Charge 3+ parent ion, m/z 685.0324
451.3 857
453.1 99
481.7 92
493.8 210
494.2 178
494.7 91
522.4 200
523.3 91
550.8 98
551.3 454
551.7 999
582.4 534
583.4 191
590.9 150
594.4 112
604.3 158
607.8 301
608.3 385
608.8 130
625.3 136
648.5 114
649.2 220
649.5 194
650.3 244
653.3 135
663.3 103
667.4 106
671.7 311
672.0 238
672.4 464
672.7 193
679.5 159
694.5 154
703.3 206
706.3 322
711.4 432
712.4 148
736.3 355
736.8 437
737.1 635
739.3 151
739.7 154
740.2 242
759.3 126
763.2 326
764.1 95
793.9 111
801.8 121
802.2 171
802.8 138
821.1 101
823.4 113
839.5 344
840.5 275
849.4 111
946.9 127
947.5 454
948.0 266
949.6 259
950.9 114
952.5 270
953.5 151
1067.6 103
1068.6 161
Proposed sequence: [TMTpro]-GTADVTHDLQEMK[TMTpro] (prob. 0.99)
Calculated mass: 2052.0807 Da
Bond coverage: 7 of 12
Protein: Solute carrier family 2, facilitated glucose transporter member 1 (SLC2A1, P11166)
Protein's organism: Homo sapiens
Neutral mass: 2052.075 Da
Order not shown by the fragments: G1-V5, T6-H7
Fragment assignments: y1+ at 451.3, b7++ at 493.8, b8++ at 551.7, y2+ at 582.4, y2+ iso1 at 583.4, b9++ at 608.3, y8++ at 653.3, b10++ at 671.7, y3+ at 711.4, y3+ iso1 at 712.4, b11++ at 736.8, b12++ at 801.8, y4+ at 839.5, y5+ at 952.5, y5+ iso1 at 953.5, y6+ at 1067.6

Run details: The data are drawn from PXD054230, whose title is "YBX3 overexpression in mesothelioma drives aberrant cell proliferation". Biological source: Homo sapiens. The study examines changes in RNA-binding proteins in malignant pleural mesothelioma using orthogonal organic phase separation (OOPS). Interfaces (RNA-bound proteins) and inputs (total proteome) of three patient-derived mesothelioma cell lines and healthy primary control cells grown under standard conditions were TMT-multiplexed and analysed, with each deposited result covering all cell lines. Digestion enzyme: trypsin. These are CID spectra acquired on Orbitrap Fusion Lumos. Fragment tolerance: 0.5 m/z.